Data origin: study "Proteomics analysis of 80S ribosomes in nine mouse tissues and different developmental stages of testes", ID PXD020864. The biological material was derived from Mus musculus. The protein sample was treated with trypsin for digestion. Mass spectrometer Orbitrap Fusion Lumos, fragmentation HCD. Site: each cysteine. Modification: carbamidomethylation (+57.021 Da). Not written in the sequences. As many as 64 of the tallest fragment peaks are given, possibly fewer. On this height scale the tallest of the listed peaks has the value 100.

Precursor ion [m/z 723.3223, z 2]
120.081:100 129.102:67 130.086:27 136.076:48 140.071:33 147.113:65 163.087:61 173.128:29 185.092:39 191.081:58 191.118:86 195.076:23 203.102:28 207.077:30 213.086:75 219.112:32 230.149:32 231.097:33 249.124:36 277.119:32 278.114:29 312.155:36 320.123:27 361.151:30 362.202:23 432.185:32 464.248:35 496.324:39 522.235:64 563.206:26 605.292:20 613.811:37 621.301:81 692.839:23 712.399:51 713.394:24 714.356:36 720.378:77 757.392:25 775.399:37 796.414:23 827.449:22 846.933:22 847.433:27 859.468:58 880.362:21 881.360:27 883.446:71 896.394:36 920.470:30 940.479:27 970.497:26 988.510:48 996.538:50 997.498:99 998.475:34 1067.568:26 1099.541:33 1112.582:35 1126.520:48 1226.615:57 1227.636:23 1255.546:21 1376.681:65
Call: (+43.01)-FEEGGYVVCNTK 0.90
Backbone bonds with an ion: 8 of 11; Protein's organism: Mus musculus; Measured neutral mass: 1444.630 Da
Ions assigned: 120.081 [Imm-F] | 621.301 [y(5)+] | 720.378 [y(6)+] | 883.446 [y(7)+] | 129.102 [y(1)-H2O+] | 147.113 [y(1)+] | 522.235 [y(4)+] | 163.087 [a(1)+] | 191.081 [b(1)+] | 136.076 [Imm-Y] | 1126.520 [y(10)+] | 230.149 [y(2)-H2O+] | 278.114 [GGY internal] | 320.123 [b(2)+] | 130.086 [y(1)-NH3+] | 563.206 [b(5)+] | 362.202 [y(3)+] | 1255.546 [y(11)+]